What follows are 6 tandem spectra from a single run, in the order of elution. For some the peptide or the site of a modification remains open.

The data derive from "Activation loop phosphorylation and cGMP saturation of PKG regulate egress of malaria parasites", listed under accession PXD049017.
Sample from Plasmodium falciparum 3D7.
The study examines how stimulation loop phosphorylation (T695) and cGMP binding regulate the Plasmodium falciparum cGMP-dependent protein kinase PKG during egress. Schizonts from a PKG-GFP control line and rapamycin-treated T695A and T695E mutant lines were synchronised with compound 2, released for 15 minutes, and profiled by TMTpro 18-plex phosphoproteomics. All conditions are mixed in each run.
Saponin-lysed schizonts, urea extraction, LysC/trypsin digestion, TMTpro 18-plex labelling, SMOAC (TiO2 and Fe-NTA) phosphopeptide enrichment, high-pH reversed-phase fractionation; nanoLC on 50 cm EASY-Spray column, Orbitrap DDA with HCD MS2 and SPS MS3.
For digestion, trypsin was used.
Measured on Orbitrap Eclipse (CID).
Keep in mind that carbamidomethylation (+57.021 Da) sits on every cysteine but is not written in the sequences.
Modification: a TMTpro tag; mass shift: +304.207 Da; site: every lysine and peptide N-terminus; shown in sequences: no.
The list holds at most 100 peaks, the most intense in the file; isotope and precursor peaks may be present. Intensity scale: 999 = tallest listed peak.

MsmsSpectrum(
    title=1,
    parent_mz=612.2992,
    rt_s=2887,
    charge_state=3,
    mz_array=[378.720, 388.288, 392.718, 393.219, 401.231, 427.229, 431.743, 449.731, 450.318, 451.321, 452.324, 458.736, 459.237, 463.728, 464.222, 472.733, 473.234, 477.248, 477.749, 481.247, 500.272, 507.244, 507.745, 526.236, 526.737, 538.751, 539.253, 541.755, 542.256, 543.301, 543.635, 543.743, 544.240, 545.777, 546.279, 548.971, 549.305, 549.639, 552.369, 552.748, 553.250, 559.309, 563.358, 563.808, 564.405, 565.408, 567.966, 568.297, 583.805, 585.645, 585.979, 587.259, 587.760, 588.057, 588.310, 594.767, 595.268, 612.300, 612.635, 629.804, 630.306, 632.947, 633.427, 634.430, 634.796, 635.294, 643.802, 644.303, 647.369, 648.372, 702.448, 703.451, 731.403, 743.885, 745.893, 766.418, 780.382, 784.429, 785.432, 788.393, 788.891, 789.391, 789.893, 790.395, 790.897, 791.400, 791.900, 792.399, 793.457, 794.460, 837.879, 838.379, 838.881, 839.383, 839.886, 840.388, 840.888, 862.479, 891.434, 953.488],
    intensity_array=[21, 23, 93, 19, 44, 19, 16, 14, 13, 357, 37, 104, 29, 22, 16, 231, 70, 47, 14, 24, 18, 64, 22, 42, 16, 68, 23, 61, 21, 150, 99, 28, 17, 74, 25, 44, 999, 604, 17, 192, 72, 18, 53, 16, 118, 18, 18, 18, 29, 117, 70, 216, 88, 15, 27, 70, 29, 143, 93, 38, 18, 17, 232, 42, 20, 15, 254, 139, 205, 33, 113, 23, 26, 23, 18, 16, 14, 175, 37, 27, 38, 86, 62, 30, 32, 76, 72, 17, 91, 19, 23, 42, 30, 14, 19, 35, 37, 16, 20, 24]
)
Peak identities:
* 451.321 = y1
* 564.405 = y2
* 731.403 = y3
* 891.434 = y4
* 526.236 = y5++
* 594.767 = y6++
* 647.369 = b3
* 784.429 = b4
* 392.718 = b4++
* 472.733 = b5++
* 552.748 = b6++
* 633.427 = y3-H3PO4
* 793.457 = y4-H3PO4
* 953.488 = y5-H3PO4
* 477.248 = y5-H3PO4++
* 545.777 = y6-H3PO4++
* 766.418 = b4-H2O
* 463.728 = b5-H2O++
* 464.222 = b5-NH3++
* 543.743 = b6-H2O++
* 587.259 = b7-H3PO4++
* 643.802 = b8-H3PO4++
* 612.300 = p+++
* 393.219 = b4++ M+1
* 452.324 = y1 M+1
* 473.234 = b5++ M+1
* 477.749 = y5-H3PO4++ M+1
* 526.737 = y5++ M+1
* 544.240 = b6-H2O++ M+1
* 546.279 = y6-H3PO4++ M+1
* 553.250 = b6++ M+1
* 565.408 = y2 M+1
* 587.760 = b7-H3PO4++ M+1
* 595.268 = y6++ M+1
* 612.635 = p+++ M+1
* 634.430 = y3-H3PO4 M+1
* 644.303 = b8-H3PO4++ M+1
* 648.372 = b3 M+1
* 785.432 = b4 M+1
* 794.460 = y4-H3PO4 M+1
Top hit: NLDHCCS[Phospho]IK, probability 99%
Modifications: phosphorylation on S7; Chemical formula: C61[13C]14H126N17[15N]4O25PS2; Theoretical neutral mass: 1833.8764 Da

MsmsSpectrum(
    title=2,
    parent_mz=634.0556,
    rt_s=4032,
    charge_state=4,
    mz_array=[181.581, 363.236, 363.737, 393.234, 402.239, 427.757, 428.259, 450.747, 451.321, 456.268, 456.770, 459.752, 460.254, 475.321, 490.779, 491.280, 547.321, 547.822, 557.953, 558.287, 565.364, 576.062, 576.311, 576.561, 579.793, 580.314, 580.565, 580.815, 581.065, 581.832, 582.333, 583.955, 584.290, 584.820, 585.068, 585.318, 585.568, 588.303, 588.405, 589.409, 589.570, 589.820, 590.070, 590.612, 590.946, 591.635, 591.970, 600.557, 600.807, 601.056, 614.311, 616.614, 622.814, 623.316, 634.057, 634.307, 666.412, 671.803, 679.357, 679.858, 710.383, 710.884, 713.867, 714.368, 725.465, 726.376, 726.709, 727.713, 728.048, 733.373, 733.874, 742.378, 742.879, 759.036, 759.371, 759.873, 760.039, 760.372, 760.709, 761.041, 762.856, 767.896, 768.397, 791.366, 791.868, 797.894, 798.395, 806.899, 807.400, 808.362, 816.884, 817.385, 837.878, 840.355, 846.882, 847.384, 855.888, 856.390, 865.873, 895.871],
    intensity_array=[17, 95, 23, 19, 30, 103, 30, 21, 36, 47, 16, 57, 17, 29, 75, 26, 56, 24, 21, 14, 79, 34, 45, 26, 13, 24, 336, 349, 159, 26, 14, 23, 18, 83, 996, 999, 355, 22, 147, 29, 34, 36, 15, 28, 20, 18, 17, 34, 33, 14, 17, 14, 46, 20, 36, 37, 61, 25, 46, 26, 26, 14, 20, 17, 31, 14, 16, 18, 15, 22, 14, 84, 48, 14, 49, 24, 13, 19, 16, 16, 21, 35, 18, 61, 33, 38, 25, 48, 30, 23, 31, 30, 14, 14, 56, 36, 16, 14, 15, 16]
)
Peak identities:
* 451.321 = y1
* 565.364 = y2
* 666.412 = y3
* 402.239 = y4++
* 459.752 = y5++
* 588.303 = y7++
* 671.803 = y8++
* 840.355 = y11++
* 475.321 = b2
* 588.405 = b3
* 725.465 = b4
* 363.236 = b4++
* 427.757 = b5++
* 456.268 = b6++
* 808.362 = b11++
* 865.873 = b12++
* 393.234 = y4-H2O++
* 450.747 = y5-H2O++
* 579.793 = y7-NH3++
* 622.814 = y8-H3PO4++
* 679.357 = y9-H3PO4++
* 762.856 = y10-H3PO4++
* 791.366 = y11-H3PO4++
* 855.888 = y12-H3PO4++
* 895.871 = y12-H2O++
* 490.779 = b7-H3PO4++
* 547.321 = b8-H3PO4++
* 759.371 = b11-H3PO4++
* 816.884 = b12-H3PO4++
* 634.057 = p++++
* 363.737 = b4++ M+1
* 428.259 = b5++ M+1
* 456.770 = b6++ M+1
* 460.254 = y5++ M+1
* 491.280 = b7-H3PO4++ M+1
* 547.822 = b8-H3PO4++ M+1
* 589.409 = b3 M+1
* 623.316 = y8-H3PO4++ M+1
* 634.307 = p++++ M+1
* 679.858 = y9-H3PO4++ M+1
* 759.873 = b11-H3PO4++ M+1
* 760.372 = b11-H3PO4++ M+2
* 791.868 = y11-H3PO4++ M+1
* 817.385 = b12-H3PO4++ M+1
* 856.390 = y12-H3PO4++ M+1
Top hit: GLLHEGS[Phospho]LS[Phospho]QEDHTNK, probability 99%
Modifications: phosphorylation on S7 and phosphorylation on S9; Chemical formula: C89[13C]14H169N25[15N]4O40P2; Theoretical neutral mass: 2532.1908 Da

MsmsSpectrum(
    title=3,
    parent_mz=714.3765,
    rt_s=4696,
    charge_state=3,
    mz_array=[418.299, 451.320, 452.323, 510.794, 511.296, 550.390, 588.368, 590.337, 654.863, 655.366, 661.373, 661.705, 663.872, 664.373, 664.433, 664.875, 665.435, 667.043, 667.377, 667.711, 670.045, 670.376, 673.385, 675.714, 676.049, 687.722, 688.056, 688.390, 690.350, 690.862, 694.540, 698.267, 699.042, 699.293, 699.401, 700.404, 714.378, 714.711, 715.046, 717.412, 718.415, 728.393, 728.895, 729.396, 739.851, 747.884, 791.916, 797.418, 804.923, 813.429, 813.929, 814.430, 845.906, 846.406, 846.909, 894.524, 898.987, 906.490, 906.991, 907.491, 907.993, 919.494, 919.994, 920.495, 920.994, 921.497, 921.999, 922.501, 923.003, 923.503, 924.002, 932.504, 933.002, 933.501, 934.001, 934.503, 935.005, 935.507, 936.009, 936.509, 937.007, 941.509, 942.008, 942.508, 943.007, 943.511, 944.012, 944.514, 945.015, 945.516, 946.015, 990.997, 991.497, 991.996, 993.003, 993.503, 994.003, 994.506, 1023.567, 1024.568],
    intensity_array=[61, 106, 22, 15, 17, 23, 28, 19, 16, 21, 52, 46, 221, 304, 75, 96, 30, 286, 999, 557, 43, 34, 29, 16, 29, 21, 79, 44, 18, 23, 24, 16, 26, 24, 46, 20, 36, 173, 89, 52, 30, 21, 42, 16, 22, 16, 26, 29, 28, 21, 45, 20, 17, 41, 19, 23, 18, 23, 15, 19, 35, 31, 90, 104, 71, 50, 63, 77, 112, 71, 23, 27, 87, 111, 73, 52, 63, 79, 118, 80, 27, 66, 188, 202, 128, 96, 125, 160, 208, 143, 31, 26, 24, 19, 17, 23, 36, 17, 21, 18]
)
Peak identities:
* 451.320 = y1
* 550.390 = y2
* 664.433 = y3
* 894.524 = y5
* 1023.567 = y6
* 590.337 = y7++
* 663.872 = y8++
* 728.393 = y9++
* 418.299 = b1
* 845.906 = b11++
* 654.863 = y8-H2O++
* 813.429 = y11-H3PO4++
* 588.368 = b3-H3PO4
* 717.412 = b4-H3PO4
* 510.794 = b6-H3PO4++
* 714.378 = p+++
* 452.323 = y1 M+1
* 511.296 = b6-H3PO4++ M+1
* 655.366 = y8-H2O++ M+1
* 664.373 = y8++ M+1
* 664.875 = y8++ M+2
* 665.435 = y3 M+1
* 718.415 = b4-H3PO4 M+1
* 1024.568 = y6 M+1
Top hit: ITS[Phospho]EFRETENVK, probability 95%
Modifications: phosphorylation on S3; Chemical formula: C78[13C]14H152N19[15N]4O32P; Theoretical neutral mass: 2140.1062 Da

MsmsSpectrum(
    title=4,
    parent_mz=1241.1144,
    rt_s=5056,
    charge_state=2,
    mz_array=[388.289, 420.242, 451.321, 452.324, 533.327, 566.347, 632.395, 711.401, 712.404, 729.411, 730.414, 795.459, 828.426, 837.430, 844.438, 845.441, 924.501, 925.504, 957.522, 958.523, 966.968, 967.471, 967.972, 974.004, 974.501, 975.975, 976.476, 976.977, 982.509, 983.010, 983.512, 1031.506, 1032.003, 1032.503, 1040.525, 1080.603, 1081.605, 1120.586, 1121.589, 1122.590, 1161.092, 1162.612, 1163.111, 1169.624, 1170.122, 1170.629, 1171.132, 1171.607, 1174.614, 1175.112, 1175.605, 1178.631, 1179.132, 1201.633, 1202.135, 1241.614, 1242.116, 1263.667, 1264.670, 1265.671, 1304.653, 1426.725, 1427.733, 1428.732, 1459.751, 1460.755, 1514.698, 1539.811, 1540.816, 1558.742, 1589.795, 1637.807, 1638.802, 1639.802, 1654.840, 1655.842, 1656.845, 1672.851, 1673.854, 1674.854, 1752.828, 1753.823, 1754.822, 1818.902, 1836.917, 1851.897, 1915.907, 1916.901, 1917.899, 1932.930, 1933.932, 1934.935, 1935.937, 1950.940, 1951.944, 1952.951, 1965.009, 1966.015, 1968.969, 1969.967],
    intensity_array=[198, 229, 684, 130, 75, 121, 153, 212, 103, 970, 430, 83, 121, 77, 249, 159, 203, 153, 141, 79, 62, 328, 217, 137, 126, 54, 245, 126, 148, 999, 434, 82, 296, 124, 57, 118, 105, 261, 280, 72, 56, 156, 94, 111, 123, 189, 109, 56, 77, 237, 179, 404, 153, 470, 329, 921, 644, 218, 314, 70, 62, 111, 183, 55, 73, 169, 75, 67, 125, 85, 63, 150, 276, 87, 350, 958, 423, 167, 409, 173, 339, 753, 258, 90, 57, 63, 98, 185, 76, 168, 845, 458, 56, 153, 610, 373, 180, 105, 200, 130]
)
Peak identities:
* 451.321 = y1
* 566.347 = y2
* 729.411 = y3
* 844.438 = y4
* 957.522 = y5
* 1120.586 = y6
* 1031.506 = y13++
* 420.242 = b1
* 533.327 = b2
* 632.395 = b3
* 795.459 = b4
* 924.501 = b5
* 1080.603 = b6
* 1752.828 = b11
* 711.401 = y3-H2O
* 1459.751 = y9-H3PO4
* 982.509 = y13-H3PO4++
* 1263.667 = b8-H3PO4
* 1426.725 = b9-H3PO4
* 1539.811 = b10-H3PO4
* 1654.840 = b11-H3PO4
* 1932.930 = b13-H3PO4
* 966.968 = b13-H3PO4++
* 452.324 = y1 M+1
* 712.404 = y3-H2O M+1
* 730.414 = y3 M+1
* 845.441 = y4 M+1
* 925.504 = b5 M+1
* 958.523 = y5 M+1
* 1081.605 = b6 M+1
* 1121.589 = y6 M+1
* 1122.590 = y6 M+2
* 1264.670 = b8-H3PO4 M+1
* 1265.671 = b8-H3PO4 M+2
* 1427.733 = b9-H3PO4 M+1
* 1428.732 = b9-H3PO4 M+2
Top hit: DIVYERNS[Phospho]YIDYDK, probability 99%
Modifications: phosphorylation on S8; Chemical formula: C96[13C]14H168N21[15N]4O37P; Theoretical neutral mass: 2480.2122 Da

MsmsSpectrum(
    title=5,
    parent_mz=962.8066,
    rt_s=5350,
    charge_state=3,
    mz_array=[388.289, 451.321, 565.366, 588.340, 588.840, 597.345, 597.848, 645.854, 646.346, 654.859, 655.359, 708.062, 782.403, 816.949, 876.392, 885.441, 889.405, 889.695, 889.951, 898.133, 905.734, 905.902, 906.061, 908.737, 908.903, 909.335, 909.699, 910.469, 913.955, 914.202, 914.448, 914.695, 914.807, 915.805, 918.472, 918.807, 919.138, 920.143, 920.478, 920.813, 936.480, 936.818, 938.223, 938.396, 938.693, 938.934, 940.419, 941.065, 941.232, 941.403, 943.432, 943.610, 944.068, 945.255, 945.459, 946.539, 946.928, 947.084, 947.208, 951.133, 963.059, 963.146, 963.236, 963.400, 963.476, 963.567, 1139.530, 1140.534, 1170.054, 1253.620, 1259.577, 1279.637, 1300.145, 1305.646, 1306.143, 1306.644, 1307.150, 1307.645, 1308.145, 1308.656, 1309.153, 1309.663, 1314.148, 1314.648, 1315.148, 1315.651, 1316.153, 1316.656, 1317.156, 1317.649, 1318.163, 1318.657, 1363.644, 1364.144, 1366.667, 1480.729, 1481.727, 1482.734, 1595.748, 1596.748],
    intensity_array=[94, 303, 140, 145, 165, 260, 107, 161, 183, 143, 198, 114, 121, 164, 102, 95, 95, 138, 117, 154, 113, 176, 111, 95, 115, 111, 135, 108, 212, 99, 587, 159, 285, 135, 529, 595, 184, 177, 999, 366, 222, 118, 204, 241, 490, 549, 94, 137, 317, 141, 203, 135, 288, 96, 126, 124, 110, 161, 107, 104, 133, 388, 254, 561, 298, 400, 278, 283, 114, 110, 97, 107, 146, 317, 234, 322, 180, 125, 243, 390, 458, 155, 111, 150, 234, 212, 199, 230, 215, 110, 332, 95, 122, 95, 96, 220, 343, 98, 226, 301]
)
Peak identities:
* 451.321 = y1
* 782.403 = b4
* 910.469 = b5
* 1139.530 = b7
* 1480.729 = b10
* 1595.748 = b11
* 597.345 = y8-H3PO4++
* 654.859 = y9-H3PO4++
* 597.848 = y8-H3PO4++ M+1
* 655.359 = y9-H3PO4++ M+1
* 1140.534 = b7 M+1
* 1481.727 = b10 M+1
* 1482.734 = b10 M+2
* 1596.748 = b11 M+1
Top hit: SFNEQNDILDDTSLSS[Phospho]REK, probability 45%; SFNEQNDILDDTSLS[Phospho]SREK, probability 25%; SFNEQNDILDDTS[Phospho]LSSREK, probability 15%

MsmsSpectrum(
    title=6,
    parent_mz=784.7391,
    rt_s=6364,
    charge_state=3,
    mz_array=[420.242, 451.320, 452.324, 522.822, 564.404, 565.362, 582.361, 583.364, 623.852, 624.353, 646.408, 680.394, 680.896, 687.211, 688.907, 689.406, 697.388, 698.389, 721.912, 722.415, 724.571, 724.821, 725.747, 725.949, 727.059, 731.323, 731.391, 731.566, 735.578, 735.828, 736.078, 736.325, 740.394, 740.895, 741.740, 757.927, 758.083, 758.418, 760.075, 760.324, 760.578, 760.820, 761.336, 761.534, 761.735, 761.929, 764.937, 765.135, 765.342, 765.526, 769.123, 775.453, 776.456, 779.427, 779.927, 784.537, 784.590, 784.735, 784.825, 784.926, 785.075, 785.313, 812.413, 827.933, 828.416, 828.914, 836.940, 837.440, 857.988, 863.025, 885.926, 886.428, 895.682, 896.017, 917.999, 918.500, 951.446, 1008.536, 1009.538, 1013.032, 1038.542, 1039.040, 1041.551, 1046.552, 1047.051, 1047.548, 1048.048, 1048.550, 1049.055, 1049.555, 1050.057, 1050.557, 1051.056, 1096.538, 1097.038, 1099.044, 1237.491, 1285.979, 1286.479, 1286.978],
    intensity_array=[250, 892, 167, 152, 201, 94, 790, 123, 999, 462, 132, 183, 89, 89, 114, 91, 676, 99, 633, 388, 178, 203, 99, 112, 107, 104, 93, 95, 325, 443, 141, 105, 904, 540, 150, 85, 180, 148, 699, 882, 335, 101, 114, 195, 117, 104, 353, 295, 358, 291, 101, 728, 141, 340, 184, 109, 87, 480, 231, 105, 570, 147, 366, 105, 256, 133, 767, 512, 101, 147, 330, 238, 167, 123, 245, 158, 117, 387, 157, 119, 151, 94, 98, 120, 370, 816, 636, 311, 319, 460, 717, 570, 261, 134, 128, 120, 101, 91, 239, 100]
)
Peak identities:
* 451.320 = y1
* 582.361 = y2
* 697.388 = y3
* 812.413 = y4
* 420.242 = b1
* 646.408 = b3
* 775.453 = b4
* 522.822 = b6++
* 623.852 = b8++
* 680.394 = b9++
* 828.416 = b11++
* 885.926 = b12++
* 951.446 = b13++
* 1008.536 = y6-H3PO4
* 740.394 = y10-H3PO4++
* 917.999 = y13-H3PO4++
* 721.912 = b10-H3PO4++
* 779.427 = b11-H3PO4++
* 836.940 = b12-H3PO4++
* 784.735 = p+++
* 452.324 = y1 M+1
* 583.364 = y2 M+1
* 624.353 = b8++ M+1
* 680.896 = b9++ M+1
* 698.389 = y3 M+1
* 722.415 = b10-H3PO4++ M+1
* 740.895 = y10-H3PO4++ M+1
* 776.456 = b4 M+1
* 779.927 = b11-H3PO4++ M+1
* 785.075 = p+++ M+1
* 828.914 = b11++ M+1
* 837.440 = b12-H3PO4++ M+1
* 886.428 = b12++ M+1
* 918.500 = y13-H3PO4++ M+1
* 1009.538 = y6-H3PO4 M+1
Top hit: DIIEIRSDLT[Phospho]DDMK, probability 99%
Modifications: phosphorylation on T10; Chemical formula: C85[13C]14H169N20[15N]4O36PS; Theoretical neutral mass: 2351.1941 Da